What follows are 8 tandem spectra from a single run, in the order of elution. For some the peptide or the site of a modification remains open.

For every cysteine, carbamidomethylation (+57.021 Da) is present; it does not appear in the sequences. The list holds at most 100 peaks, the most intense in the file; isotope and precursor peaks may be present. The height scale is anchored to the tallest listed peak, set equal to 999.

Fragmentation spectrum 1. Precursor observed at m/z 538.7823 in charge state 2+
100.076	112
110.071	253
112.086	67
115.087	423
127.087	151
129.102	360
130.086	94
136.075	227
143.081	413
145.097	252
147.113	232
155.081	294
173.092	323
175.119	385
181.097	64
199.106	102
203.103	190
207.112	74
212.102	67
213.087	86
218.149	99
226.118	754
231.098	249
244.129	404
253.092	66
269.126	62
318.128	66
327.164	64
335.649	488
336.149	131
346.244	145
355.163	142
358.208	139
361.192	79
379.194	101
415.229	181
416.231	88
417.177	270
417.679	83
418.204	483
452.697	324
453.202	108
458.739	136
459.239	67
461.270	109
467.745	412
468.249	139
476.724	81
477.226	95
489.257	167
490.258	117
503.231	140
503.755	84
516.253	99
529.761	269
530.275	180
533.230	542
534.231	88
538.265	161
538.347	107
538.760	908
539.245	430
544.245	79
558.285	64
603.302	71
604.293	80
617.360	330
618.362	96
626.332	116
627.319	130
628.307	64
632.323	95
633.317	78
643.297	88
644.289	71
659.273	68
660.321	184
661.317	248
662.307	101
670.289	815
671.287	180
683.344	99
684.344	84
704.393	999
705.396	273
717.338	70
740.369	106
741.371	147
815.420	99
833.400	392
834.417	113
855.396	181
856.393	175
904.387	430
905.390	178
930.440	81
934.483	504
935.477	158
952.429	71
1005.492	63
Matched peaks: a2 at 115.087 | y1-H2O at 129.102 | y1-NH3 at 130.086 | b2 at 143.081 | y1 at 147.113 | y2 at 218.149 | b3-H2O at 226.118 | b3 at 244.129 | TES internal at 318.128 | y3 at 346.244 | b4-H2O at 355.163 | y9-H2O 2+ at 458.739 | y9-H2O 2+ isotope at 459.239 | y4 at 461.270 | y9 2+ at 467.745 | y9 2+ isotope at 468.249 | y6 at 617.360 | y6 isotope at 618.362 | y7 at 704.393 | y7 isotope at 705.396 | y8-H2O at 815.420 | y9 at 934.483
Candidate: AATESGVDKAK (prob. 99%)
Chemical formula: C44H77N13O18
Error: -0.8 ppm
Explained intensity: 31%
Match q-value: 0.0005
Cleavage: one end was not made by the enzyme

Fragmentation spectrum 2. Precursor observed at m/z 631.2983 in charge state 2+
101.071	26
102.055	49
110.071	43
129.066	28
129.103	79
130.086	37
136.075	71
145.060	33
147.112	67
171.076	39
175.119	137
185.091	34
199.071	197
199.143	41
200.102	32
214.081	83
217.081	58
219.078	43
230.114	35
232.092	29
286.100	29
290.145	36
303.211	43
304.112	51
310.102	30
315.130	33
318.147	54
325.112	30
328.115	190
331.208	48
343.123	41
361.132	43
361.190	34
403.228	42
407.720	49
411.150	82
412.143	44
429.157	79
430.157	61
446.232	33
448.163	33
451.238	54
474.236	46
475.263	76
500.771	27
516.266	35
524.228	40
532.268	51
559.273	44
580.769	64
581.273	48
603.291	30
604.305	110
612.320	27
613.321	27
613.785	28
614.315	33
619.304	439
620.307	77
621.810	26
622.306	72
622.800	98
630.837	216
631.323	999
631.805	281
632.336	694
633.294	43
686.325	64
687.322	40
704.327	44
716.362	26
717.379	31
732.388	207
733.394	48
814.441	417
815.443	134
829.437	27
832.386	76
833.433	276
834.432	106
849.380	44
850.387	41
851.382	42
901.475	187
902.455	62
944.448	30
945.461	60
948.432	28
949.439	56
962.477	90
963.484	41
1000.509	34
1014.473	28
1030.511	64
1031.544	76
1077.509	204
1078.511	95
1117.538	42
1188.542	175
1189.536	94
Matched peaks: Imm-E at 102.055 | y1-H2O at 129.103 | y1-NH3 at 130.086 | b2 at 145.060 | y1 at 147.112 | b3-H2O at 214.081 | b3 at 232.092 | SSE-H2O internal at 286.100 | y2 at 303.211 | SSE internal at 304.112 | b4-H2O at 343.123 | b4 at 361.132 | y7 2+ at 407.720 | b5 at 448.163 | y8 2+ at 451.238 | y4 at 475.263 | y10 2+ at 559.273 | y5 at 604.305 | precursor-H2O 2+ at 622.306 | precursor-NH3 2+ at 622.800 | y6 at 717.379 | y7 at 814.441 | y7 isotope at 815.443 | y8 at 901.475 | y9 at 1030.511 | y10 at 1117.538
Candidate: GSSESPIEGDRK (prob. 90%)
Chemical formula: C50H84N16O22
Error: -9.9 ppm
Explained intensity: 22%
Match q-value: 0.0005
Cleavage: one end was not made by the enzyme

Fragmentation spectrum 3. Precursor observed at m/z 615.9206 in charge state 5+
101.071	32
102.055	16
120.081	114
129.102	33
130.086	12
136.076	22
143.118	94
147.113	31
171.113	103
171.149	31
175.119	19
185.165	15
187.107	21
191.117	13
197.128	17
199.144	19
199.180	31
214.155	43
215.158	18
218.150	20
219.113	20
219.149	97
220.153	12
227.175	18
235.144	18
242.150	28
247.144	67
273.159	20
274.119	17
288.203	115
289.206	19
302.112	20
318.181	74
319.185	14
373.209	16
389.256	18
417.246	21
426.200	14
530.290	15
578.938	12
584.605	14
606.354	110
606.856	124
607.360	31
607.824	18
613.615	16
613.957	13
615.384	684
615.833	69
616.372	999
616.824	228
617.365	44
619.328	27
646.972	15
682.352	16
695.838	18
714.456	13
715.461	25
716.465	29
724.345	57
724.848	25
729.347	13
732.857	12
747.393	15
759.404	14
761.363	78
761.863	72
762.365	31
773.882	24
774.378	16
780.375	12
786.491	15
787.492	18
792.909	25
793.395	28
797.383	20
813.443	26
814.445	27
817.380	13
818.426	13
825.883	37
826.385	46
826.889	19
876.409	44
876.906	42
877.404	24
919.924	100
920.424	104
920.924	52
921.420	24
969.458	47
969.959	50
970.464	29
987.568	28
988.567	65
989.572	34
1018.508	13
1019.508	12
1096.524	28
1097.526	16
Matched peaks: Imm-Q at 101.071 | Imm-E at 102.055 | y1-H2O at 129.102 | y1-NH3 at 130.086 | y1 at 147.113 | a2 at 199.180 | b2 at 227.175 | b10-NH3 2+ at 530.290 | y5 at 619.328 | b13 2+ at 682.352 | y6 at 747.393 | y7 at 818.426
Candidate: IIAAN(+0.98)HRGEISAEVTSAHALSQAQETELK (prob. 60%); alternatively anything else (prob. 40%)

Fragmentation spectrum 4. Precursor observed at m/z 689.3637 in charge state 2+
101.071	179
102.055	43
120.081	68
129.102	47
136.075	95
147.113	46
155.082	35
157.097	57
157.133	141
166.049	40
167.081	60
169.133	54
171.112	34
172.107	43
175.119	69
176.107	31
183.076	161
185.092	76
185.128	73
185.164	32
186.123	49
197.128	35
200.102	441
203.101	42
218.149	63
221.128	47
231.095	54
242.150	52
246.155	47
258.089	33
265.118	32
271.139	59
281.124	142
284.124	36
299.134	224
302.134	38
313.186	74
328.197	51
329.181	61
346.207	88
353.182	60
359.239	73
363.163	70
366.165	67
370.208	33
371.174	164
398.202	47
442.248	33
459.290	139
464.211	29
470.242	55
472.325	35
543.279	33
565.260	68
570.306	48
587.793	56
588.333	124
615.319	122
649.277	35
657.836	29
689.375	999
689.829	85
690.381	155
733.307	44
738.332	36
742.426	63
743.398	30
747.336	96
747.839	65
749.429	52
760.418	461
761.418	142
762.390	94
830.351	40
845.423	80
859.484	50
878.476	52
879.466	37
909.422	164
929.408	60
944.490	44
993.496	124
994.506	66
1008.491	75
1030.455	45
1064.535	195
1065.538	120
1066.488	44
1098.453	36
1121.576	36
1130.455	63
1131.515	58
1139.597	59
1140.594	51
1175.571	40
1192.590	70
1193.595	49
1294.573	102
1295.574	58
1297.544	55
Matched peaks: Imm-Q at 101.071 | Imm-E at 102.055 | Imm-Y at 136.075 | a2 at 157.133 | y1 at 175.119 | b2 at 185.128 | y2 at 246.155 | b3 at 313.186 | y3 at 359.239 | y4 at 472.325 | y10-H2O 2+ at 587.793 | y6 at 749.429 | y7 at 878.476 | y8 at 993.496 | y8 isotope at 994.506 | y9 at 1064.535 | y9 isotope at 1065.538 | y10-NH3 at 1175.571 | y10 at 1192.590 | y10 isotope at 1193.595
Candidate: ALQADENYILAR isolated at M+1 (prob. 99%)
Chemical formula: C60H97N17O20
Explained intensity: 19%
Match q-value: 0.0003

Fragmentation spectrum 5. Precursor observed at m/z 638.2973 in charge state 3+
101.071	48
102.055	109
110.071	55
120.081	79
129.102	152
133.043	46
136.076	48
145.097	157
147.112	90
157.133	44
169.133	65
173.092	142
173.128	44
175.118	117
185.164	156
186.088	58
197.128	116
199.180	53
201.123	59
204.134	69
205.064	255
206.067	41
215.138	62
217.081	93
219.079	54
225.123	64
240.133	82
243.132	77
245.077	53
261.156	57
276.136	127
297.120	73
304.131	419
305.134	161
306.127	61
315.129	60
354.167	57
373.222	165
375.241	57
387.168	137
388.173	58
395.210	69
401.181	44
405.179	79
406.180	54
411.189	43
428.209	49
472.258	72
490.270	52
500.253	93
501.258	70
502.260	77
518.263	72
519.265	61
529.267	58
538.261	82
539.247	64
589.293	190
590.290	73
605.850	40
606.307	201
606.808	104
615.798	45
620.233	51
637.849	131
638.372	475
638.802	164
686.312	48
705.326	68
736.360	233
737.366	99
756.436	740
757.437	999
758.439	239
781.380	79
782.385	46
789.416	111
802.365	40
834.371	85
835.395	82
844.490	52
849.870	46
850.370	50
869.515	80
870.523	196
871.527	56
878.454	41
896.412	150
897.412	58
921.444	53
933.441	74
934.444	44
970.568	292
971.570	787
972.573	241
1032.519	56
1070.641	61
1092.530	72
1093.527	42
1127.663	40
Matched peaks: Imm-Q at 101.071 | Imm-E at 102.055 | Imm-C(cam) at 133.043 | Imm-Y at 136.076 | y1 at 175.118 | b2 at 219.079 | y6-NH3 2+ at 354.167 | y4 at 538.261 | y7 at 781.380 | y7 isotope at 782.385 | b7-H2O at 802.365 | y8 at 896.412 | y8 isotope at 897.412 | y10 at 1092.530 | y10 isotope at 1093.527
Candidate: AM(+15.99)IQCISPVDGSVYAER isolated at M+1 (prob. 50%); alternatively AM(+15.99)IQ(+0.98)CISPVDGSVYAER (prob. 20%); alternatively anything else (prob. 30%)
A deamidated peptide is hard to tell from a heavier isotope of the unmodified one.

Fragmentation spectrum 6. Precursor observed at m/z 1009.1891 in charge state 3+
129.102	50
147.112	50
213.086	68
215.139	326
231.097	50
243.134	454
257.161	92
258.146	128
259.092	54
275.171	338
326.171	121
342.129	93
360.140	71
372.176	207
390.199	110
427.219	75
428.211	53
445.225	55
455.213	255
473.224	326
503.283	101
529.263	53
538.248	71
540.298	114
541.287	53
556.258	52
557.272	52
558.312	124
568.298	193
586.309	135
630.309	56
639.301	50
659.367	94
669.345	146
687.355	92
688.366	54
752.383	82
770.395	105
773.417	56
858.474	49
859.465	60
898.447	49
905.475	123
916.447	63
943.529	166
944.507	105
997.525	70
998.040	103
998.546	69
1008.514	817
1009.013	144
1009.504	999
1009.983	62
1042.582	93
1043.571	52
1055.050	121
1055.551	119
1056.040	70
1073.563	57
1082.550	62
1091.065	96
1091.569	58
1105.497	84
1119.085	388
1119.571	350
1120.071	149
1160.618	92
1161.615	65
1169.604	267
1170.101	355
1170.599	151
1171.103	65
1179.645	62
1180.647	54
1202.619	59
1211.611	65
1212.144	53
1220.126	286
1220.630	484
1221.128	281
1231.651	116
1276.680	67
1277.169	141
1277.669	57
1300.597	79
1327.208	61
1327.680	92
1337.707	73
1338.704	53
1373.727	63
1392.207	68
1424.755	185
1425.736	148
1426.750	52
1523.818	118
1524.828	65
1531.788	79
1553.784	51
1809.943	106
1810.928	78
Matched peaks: y1-H2O at 129.102 | y1 at 147.112 | ET-H2O internal at 213.086 | a2 at 215.139 | ET internal at 231.097 | b2 at 243.134 | y2-H2O at 257.161 | y2-NH3 at 258.146 | EE internal at 259.092 | y2 at 275.171 | EET-H2O internal at 342.129 | EET internal at 360.140 | b3 at 372.176 | y3 at 390.199 | b4-H2O at 455.213 | b4 at 473.224 | y4 at 503.283 | a5 at 558.312 | b5-H2O at 568.298 | b5 at 586.309 | y6 at 659.367 | b6-H2O at 669.345 | b6 at 687.355 | b7-H2O at 770.395 | y7 at 773.417 | b9-H2O at 898.447 | y18 2+ at 905.475 | y9 at 943.529 | y20 2+ at 997.525 | y10 at 1042.582 | y21 2+ at 1055.050 | y21 2+ isotope at 1055.551 | y23 2+ at 1119.085 | y24 2+ at 1169.604 | y24 2+ isotope at 1170.101 | y24 2+ 2nd isotope at 1170.599 | y24 2+ 3rd isotope at 1171.103 | y11 at 1179.645 | y11 isotope at 1180.647 | y25-NH3 2+ at 1211.611 | y25 2+ at 1220.126 | y25 2+ isotope at 1220.630 | y25 2+ 2nd isotope at 1221.128 | y26 2+ at 1276.680 | y27 2+ at 1327.208 | y13 at 1337.707 | y13 isotope at 1338.704 | y14 at 1424.755 | y15 at 1523.818 | y15 isotope at 1524.828 | y18 at 1809.943
Candidate: LEETLTTGADAITNAVSGTHVGLNGVLDQK isolated at M+1 (prob. 99%)
Chemical formula: C128H214N36O48
Explained intensity: 57%
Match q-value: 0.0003

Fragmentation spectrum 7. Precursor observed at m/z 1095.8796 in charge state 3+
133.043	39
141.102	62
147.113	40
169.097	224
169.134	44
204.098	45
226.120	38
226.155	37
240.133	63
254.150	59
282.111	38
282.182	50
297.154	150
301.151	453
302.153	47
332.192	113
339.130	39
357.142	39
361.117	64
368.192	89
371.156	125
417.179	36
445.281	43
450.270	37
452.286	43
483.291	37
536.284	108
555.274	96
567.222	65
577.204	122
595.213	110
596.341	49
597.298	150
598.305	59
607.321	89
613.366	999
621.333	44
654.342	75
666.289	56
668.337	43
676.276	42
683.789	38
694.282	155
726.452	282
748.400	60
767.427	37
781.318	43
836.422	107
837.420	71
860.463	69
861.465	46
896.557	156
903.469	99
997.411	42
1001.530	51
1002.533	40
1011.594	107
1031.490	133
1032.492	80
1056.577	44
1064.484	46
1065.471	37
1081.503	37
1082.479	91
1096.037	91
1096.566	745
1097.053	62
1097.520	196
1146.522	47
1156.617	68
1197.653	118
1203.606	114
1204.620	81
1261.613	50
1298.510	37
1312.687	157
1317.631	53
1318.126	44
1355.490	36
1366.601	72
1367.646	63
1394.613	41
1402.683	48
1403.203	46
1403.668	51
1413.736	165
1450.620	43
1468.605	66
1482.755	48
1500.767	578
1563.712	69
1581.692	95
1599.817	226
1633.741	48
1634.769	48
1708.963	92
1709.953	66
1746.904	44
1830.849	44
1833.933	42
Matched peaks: y2 at 204.098 | y3 at 301.151 | y3 isotope at 302.153 | b5-NH3 at 595.213 | y6 at 597.298 | y6 isotope at 598.305 | y7 at 668.337 | y9 at 836.422 | y9 isotope at 837.420 | b10-H2O at 1064.484 | b10 at 1082.479 | y14 at 1203.606 | y14 isotope at 1204.620 | b13 at 1394.613 | b16 at 1633.741
Candidate: YFDN(+0.98)AAGTLQPTNPAAPVPGVPGAAAPAAPAQPAN (prob. 65%); alternatively YFDNAAGTLQPTN(+0.98)PAAPVPGVPGAAAPAAPAQPAN (prob. 5%); alternatively anything else (prob. 30%)
These differ only in where the modification sits.

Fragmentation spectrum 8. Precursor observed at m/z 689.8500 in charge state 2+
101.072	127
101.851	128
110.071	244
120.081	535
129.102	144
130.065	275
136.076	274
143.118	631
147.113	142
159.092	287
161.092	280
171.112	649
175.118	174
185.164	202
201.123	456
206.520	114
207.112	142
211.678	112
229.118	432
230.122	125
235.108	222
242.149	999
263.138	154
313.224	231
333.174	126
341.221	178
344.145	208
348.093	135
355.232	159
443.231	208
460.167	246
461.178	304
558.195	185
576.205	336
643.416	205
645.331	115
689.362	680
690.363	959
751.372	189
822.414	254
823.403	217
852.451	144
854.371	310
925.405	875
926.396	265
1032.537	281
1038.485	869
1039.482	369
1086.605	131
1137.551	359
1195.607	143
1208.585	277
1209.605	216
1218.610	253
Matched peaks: a2 at 143.118 | Imm-W at 159.092 | y2 at 161.092 | b2 at 171.112 | b3 at 242.149 | a4 at 313.224 | b4 at 341.221 | AAVL internal at 355.232 | y8 at 854.371 | y9 at 925.405 | b11 at 1032.537 | y10 at 1038.485 | y10 isotope at 1039.482 | y11 at 1137.551 | y12 at 1208.585 | b12 at 1218.610
Candidate: VAAVLADALEGWAA + a sodium ion in place of a proton (+21.982 Da) (site open) (prob. 90%)

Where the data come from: Cleaved with trypsin. Fragmentation by HCD; spectra measured on Orbitrap Exploris 480.